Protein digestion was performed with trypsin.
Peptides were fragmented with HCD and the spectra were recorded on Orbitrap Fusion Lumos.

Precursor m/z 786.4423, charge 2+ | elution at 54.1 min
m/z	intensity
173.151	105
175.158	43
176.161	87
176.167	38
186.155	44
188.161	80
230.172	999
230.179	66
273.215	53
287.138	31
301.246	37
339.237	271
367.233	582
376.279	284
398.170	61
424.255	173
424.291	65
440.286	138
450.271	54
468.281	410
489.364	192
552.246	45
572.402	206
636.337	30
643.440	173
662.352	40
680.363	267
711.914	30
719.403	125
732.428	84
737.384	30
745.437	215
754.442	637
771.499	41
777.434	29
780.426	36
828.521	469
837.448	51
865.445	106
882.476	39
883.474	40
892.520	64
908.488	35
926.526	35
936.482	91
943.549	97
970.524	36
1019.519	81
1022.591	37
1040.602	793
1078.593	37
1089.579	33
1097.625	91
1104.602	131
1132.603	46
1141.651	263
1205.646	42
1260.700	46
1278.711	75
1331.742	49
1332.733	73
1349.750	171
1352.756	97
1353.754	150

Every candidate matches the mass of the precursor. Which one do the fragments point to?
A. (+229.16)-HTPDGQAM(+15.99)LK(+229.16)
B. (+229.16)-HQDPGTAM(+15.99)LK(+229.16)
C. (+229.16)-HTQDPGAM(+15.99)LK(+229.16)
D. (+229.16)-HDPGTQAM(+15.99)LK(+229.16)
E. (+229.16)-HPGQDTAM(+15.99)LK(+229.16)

A, (+229.16)-HTPDGQAM(+15.99)LK(+229.16). Count of matched b and y ions: 11 for A, 6 for B, 8 for C, 8 for D and 6 for E.

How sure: 0.99
Ions assigned:
- 230.172: whole tag
- 339.237: a(1)
- 367.233: b(1)
- 376.279: y(1)
- 398.170: internal-PDGQ
- 440.286: a(2)
- 450.271: b(2)-H2O
- 468.281: b(2)
- 489.364: y(2)
- 572.402: y(3)-CH4SO
- 643.440: y(4)-CH4SO
- 662.352: b(4)-H2O
- 680.363: b(4)
- 737.384: b(5)
- 754.442: precursor-CH4SO++
- 771.499: y(5)-CH4SO
- 777.434: precursor-H2O++
- 828.521: y(6)-CH4SO
- 837.448: a(6)
- 865.445: b(6)
- 892.520: y(6)
- 908.488: a(7)
- 936.482: b(7)
- 943.549: y(7)-CH4SO
- 1019.519: b(8)-CH4SO
- 1040.602: y(8)-CH4SO
- 1104.602: y(8)
- 1132.603: b(9)-CH4SO
- 1141.651: y(9)-CH4SO
- 1205.646: y(9)